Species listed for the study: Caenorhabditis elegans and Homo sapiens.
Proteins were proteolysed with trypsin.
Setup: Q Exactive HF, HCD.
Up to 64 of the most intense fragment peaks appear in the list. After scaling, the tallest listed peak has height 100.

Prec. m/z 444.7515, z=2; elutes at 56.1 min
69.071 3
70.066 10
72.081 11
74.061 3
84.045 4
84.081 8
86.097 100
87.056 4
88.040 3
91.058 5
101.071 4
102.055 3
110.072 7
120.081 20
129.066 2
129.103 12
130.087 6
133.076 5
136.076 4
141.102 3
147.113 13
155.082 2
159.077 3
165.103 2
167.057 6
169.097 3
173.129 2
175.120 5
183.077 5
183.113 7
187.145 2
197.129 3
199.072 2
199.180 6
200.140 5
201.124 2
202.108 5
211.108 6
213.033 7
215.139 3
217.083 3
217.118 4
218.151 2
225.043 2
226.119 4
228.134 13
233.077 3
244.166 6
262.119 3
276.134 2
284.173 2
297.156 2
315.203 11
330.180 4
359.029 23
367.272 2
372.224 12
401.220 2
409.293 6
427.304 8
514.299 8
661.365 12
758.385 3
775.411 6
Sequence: INFAAGPAK
Reliability: 99%
Other candidates: nothing close
Modified residues: none | Formula: C41H65N11O11 | Intensity explained: 61% | Backbone bonds with an ion: 7 of 8 | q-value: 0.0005 | Source protein: Probable phosphoserine aminotransferase (F26H9.5, P91856) | Residues: 8-16 | Taxon: Caenorhabditis elegans | Precursor neutral mass: 887.488 Da
Peak identities: 70.066: immonium P, 84.081: immonium K-NH3, 86.097: immonium L/I, 87.056: immonium N, 101.071: int. AG-CO, 120.081: immonium F, 129.066: int. AG, 129.103: y1-H2O, 130.087: y1-NH3, 141.102: int. PA-CO, 147.113: y1, 155.082: int. GP, 169.097: int. PA, 200.140: a2, 201.124: y2-NH3, 211.108: b2-NH3, 218.151: y2, 226.119: int. AGP, 228.134: b2, 262.119: int. NF, 297.156: int. AAGP, 315.203: y3, 372.224: y4, 514.299: y6, 661.365: y7, 758.385: y8-NH3, 775.411: y8